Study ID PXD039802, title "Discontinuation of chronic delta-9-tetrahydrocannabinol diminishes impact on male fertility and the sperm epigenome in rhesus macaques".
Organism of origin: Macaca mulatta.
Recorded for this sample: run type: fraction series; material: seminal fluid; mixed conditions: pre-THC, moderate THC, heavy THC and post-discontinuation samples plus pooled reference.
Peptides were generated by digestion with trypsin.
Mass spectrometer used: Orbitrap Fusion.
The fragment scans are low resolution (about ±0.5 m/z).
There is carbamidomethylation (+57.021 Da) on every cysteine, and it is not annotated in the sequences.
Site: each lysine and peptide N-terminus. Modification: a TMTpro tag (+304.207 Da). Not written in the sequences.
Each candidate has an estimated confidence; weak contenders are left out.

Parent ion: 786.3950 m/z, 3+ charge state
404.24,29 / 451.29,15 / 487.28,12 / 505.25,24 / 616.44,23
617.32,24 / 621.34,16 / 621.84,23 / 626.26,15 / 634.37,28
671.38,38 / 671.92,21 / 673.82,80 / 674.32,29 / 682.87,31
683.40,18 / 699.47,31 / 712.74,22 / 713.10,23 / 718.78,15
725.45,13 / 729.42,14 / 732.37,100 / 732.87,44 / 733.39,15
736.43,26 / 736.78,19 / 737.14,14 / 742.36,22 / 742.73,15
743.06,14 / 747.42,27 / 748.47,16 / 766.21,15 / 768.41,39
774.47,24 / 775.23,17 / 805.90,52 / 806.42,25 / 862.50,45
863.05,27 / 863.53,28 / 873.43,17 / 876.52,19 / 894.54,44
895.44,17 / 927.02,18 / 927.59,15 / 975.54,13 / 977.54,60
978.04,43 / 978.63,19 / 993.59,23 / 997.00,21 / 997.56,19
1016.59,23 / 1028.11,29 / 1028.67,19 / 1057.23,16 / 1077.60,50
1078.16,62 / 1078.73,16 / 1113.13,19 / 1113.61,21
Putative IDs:
1) LQEGCEETLVFIETGTAR - probable
Formula: C95[13C]7H166N24[15N]2O35S; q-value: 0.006; Protein match: LY6/PLAUR domain containing 4 (LYPD4, F6YWP4)
Fragment matches:
404.24: y_4+
505.25: y_5+
634.37: y_6+
747.42: y_7+
894.54: y_8+
993.59: y_9+
682.87: b_9++
732.87: b_10++
805.90: b_11++
862.50: b_12++
927.02: b_13++
977.54: b_14++
487.28: y_5-H2O+
617.32: y_6-NH3+
729.42: y_7-H2O+
876.52: y_8-H2O+
673.82: b_9-H2O++
748.47: y_7+ iso1
895.44: y_8+ iso1